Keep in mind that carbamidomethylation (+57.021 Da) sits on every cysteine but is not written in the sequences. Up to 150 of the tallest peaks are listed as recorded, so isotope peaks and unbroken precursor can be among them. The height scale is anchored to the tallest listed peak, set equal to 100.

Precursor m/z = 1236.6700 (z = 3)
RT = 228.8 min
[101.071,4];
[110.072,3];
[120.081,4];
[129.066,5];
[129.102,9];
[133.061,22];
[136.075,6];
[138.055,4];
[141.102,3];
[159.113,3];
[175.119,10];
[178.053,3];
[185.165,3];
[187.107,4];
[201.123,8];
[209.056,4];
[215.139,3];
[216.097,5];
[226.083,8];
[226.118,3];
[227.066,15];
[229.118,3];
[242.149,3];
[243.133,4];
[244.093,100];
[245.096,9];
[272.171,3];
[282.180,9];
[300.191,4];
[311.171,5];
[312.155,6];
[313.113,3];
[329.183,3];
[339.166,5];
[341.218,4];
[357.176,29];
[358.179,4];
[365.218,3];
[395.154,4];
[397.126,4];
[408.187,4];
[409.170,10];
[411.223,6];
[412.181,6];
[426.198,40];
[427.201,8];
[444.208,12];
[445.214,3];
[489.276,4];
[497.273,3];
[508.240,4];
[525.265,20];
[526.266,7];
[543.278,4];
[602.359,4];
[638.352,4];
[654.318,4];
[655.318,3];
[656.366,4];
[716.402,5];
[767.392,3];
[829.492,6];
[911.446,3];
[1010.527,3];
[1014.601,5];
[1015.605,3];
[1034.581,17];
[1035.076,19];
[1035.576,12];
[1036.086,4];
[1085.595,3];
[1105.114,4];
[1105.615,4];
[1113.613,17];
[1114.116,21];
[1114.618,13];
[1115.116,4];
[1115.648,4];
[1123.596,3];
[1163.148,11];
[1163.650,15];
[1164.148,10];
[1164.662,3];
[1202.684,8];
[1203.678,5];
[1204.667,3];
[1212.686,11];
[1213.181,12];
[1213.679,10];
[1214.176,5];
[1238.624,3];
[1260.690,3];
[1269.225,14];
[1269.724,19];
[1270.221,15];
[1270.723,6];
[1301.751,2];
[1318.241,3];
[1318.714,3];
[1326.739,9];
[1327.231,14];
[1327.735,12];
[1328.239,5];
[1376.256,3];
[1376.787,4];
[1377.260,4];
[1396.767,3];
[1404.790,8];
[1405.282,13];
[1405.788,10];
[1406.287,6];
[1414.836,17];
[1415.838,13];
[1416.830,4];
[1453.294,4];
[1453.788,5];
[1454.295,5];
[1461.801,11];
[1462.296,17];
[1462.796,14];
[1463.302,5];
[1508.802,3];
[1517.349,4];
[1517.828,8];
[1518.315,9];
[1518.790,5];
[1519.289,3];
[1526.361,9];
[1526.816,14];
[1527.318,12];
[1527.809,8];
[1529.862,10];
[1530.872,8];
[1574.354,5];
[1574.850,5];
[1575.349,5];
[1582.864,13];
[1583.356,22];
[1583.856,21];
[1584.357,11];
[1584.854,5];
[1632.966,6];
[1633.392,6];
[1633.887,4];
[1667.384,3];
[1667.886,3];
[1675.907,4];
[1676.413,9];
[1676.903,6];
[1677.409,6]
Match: DQLSVLENGVDIVVGTPGRLDDLVSTGKLNLSQVR via the M+1 peak (fairly high, 90%)
Modified residues: none; Calculated monoisotopic mass: 3705.9901 Da; Explained intensity: 78%; Backbone bonds with an ion: 25 of 34; Organism: Homo sapiens
Annotation:
b2 244.093
b4-H2O 426.198
b3 357.176
y30++ isotope 1583.356
y30++ 2nd isotope 1583.856
y21++ isotope 1114.116
b5-H2O 525.265
y24++ isotope 1269.724
y19++ isotope 1035.076
y28++ isotope 1462.296
y21++ 1113.613
y13 1414.836
y19++ 1034.581
y22++ isotope 1163.650
y24++ 2nd isotope 1270.221
b2-NH3 227.066
y24++ 1269.225
y25++ isotope 1327.231
y28++ 2nd isotope 1462.796
y27++ isotope 1405.282
y30++ 1582.864
y13 isotope 1415.838
y21++ 2nd isotope 1114.618
y19++ 2nd isotope 1035.576
y23++ isotope 1213.181
y25++ 2nd isotope 1327.735
b4 444.208
y30++ 3rd isotope 1584.357
y28++ 1461.801
y23++ 1212.686
y22++ 1163.148
y1 175.119
y23++ 2nd isotope 1213.679
y22++ 2nd isotope 1164.148
y14 1529.862
y27++ 2nd isotope 1405.788
y25++ 1326.739
b2 isotope 245.096
internal LSV-H2O 282.180
y32++ isotope 1676.413
y27++ 1404.790
b4-H2O isotope 427.201
y29-NH3++ 1517.828
y14 isotope 1530.872
internal LS 201.123
y11 1202.684
b2-H2O 226.083
b5-H2O isotope 526.266
y32++ 2nd isotope 1676.903
y27++ 3rd isotope 1406.287
y24++ 3rd isotope 1270.723
y7 829.492
y32++ 3rd isotope 1677.409
y30-NH3++ isotope 1574.850
a2 216.097
y28-NH3++ isotope 1453.788
y6 716.402
y25++ 3rd isotope 1328.239
b3-H2O 339.166
y28++ 3rd isotope 1463.302
y28-NH3++ 2nd isotope 1454.295
y11 isotope 1203.678
y30-NH3++ 1574.354
y30-NH3++ 2nd isotope 1575.349
y23++ 3rd isotope 1214.176
y9 1014.601
y28-NH3++ 1453.294
internal LSV 300.191
b3 isotope 358.179
y5 602.359
Q immonium 101.071
b6-H2O 638.352
y4 489.276
y10 1115.648
b5 543.278
internal PGRLDD 654.318
y13 2nd isotope 1416.830
b6 656.366
internal LE 243.133
y32++ 1675.907
internal SV 187.107
y21++ 3rd isotope 1115.116
y19++ 3rd isotope 1036.086
internal LNL 341.218
y32-NH3++ isotope 1667.886
a3 329.183
internal SV-CO 159.113
y32-NH3++ 1667.384
b4 isotope 445.214
internal LE-CO 215.139
internal DI 229.118
b7-H2O 767.392
y9 isotope 1015.605
y26++ 1376.256
internal QL 242.149
internal PGRLDD isotope 655.318
y12 1301.751

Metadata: The sample comes from Homo sapiens. Experimental condition: material: peripheral blood mononuclear cells; treatment: inflammatory stimulation; extract: nuclear proteins; method: Q Exactive LC-MS/MS. Peptides were produced with trypsin as the protease. Peptides were fragmented with HCD.